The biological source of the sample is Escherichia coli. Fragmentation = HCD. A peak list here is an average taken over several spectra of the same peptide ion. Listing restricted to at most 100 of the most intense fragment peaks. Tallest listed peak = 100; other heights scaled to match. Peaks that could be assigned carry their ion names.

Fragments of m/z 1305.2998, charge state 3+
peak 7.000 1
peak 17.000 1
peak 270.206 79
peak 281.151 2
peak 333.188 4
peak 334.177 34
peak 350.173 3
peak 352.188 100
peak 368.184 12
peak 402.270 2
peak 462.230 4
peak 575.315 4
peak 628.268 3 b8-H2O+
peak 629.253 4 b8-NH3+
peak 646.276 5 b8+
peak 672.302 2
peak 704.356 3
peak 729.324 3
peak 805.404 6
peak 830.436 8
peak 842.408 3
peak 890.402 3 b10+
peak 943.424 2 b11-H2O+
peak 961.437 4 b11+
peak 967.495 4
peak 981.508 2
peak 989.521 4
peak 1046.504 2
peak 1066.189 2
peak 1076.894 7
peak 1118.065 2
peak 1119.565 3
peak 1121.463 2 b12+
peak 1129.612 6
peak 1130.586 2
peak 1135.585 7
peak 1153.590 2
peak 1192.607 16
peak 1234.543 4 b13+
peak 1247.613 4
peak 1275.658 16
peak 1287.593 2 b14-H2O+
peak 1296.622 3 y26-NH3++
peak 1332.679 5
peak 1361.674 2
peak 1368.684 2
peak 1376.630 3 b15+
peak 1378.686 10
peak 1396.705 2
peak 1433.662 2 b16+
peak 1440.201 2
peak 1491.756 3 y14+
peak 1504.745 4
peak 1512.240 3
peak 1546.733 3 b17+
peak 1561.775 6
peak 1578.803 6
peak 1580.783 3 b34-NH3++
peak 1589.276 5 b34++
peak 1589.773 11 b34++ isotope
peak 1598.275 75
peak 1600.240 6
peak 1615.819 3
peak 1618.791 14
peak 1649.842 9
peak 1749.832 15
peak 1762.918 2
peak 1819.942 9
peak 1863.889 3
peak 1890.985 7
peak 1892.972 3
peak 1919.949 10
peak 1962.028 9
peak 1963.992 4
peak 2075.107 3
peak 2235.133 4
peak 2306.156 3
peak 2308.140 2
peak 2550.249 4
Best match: TAGSSGANPFAC[Carbamidomethyl]IAAGIASLWGPAHGGANEAALKM[Oxidation]LEEIS (confidence 90%)
PTMs: carbamidomethylation on C12 and oxidation on M35
Protein: Citrate synthase (gltA, P0ABH7)
Position in protein: 241-280
Residues whose order the peaks leave open: T1-N8, P9-F10, A18-G26, G27-K34, M35-S40